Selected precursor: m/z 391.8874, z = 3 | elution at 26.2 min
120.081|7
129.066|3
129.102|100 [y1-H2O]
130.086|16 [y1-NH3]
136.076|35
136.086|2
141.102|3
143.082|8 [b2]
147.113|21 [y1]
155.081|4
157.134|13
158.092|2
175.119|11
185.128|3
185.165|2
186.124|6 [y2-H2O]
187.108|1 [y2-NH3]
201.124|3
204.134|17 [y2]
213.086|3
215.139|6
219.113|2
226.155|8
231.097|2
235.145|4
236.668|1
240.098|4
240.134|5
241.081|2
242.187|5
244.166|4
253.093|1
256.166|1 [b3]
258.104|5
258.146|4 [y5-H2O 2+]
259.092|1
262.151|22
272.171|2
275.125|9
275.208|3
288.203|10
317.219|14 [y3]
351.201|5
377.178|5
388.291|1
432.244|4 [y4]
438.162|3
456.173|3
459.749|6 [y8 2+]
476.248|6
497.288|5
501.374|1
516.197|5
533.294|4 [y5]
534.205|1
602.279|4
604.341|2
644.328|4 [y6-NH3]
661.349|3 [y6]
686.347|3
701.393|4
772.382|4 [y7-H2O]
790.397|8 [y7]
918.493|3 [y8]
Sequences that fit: {"AAIKEQTDLGK": 0.99}
Theoretical neutral mass: 1172.6401 Da | Explained intensity: 49% | Backbone bonds with an ion: 9 of 10 | Precursor neutral mass: 1172.640 Da | Residues whose order the peaks leave open: none

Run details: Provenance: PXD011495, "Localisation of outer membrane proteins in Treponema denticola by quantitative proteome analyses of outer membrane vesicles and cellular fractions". Sample organism: Treponema denticola ATCC 35405. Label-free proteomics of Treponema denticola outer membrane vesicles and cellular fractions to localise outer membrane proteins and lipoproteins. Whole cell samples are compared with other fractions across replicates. Sample details: strain: ATCC 35405. Enzyme used for proteolysis: trypsin. Recorded on Q Exactive.